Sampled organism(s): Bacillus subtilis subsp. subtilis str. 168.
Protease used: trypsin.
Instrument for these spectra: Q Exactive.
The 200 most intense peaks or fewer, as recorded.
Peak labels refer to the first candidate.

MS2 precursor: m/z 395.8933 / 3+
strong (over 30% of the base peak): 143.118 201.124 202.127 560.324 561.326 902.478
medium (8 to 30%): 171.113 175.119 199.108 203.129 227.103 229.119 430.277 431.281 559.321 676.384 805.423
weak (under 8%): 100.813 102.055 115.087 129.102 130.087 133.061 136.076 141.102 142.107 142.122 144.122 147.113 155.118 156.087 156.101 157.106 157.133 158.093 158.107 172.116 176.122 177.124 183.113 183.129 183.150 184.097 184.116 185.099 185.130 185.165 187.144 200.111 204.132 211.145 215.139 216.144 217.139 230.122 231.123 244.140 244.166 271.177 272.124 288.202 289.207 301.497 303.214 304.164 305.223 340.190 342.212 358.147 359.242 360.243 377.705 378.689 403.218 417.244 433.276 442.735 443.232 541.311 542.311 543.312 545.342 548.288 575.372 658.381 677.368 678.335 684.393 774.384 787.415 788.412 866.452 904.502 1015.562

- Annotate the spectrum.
  102.055 (immonium E), 129.102 (y1-H2O), 130.087 (y1-NH3), 143.118 (a2), 144.122 (a2 isotope), 147.113 (y1), 171.113 (b2), 172.116 (b2 isotope), 301.497 (y7(3+)), 303.214 (y2), 340.190 (internal LPE), 358.147 (internal PEM), 403.218 (y6(2+)), 442.735 (y7-H2O(2+)), 443.232 (y7-NH3(2+)), 545.342 (y4), 676.384 (y5), 787.415 (y6-H2O), 788.412 (y6-H2O isotope), 805.423 (y6), 902.478 (y7), 1015.562 (y8)

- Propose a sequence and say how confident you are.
  AVLPEMIERK (almost certain)